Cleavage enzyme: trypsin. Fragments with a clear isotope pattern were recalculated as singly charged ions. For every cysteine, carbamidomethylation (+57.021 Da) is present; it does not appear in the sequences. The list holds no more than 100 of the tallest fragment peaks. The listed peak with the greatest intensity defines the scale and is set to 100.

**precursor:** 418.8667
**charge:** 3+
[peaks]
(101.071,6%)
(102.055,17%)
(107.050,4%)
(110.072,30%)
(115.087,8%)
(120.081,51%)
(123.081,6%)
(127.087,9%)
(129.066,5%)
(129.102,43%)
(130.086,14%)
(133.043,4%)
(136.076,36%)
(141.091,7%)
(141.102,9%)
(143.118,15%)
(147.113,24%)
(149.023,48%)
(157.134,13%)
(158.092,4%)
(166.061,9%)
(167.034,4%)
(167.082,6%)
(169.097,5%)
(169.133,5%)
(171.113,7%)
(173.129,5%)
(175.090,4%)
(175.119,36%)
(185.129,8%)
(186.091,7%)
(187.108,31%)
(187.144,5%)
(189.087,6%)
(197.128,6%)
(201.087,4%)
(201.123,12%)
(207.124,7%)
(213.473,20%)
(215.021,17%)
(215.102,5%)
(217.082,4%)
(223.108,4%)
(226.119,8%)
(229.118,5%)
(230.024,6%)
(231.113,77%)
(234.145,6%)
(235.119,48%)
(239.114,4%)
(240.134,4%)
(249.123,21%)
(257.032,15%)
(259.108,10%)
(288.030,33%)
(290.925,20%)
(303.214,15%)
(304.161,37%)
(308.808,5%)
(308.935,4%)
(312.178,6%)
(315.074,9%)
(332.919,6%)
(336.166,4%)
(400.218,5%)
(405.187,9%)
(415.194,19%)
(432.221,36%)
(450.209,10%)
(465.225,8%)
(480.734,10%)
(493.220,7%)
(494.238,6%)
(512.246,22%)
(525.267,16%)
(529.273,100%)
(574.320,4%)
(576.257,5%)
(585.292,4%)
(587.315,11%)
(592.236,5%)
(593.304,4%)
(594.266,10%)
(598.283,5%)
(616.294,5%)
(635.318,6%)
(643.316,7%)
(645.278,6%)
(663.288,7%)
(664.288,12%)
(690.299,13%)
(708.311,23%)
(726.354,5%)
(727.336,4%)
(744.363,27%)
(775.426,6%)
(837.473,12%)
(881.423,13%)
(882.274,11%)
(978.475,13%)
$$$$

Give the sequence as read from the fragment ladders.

Precursor m/z 418.8667 at 3+ works out to 1253.578 Da neutral mass.

We read the y series from the C-terminus, starting from water plus a proton (19.018):
y1 175.119: +156.101 = R
y2 304.161: +129.042 = E
y3 432.221: +128.060 = Q
y4 529.273: +97.052 = P
y5 643.316: +114.043 = N
y6 744.363: +101.047 = T
y7 881.423: +137.060 = H
y8 978.475: +97.052 = P
From the final y ion to the whole peptide (MH+): 276.11 = a gap, perhaps E + F

Together the steps give <gap 276.11>PHTNPQER, with each open stretch written as its mass.

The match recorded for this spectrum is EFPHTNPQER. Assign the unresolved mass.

276.11 = EF (calculated 276.111)
Calculated mass 1253.579 Da; observed 1253.578 Da.

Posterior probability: 99%
Fragment ions: 101.071 (imm(Q)) | 102.055 (a1) | 110.072 (imm(H)) | 120.081 (imm(F)) | 158.092 (y1-NH3) | 175.119 (y1) | 249.123 (a2) | 259.108 (b2-H2O) | 304.161 (y2) | 336.166 (int(PHT)) | 415.194 (y3-NH3) | 432.221 (y3) | 450.209 (int(PHTN)) | 480.734 (y8-H2O++) | 493.220 (b4-H2O) | 512.246 (y4-NH3) | 529.273 (y4) | 594.266 (b5-H2O) | 643.316 (y5) | 708.311 (b6-H2O) | 726.354 (y6-H2O) | 727.336 (y6-NH3) | 744.363 (y6) | 881.423 (y7) | 978.475 (y8)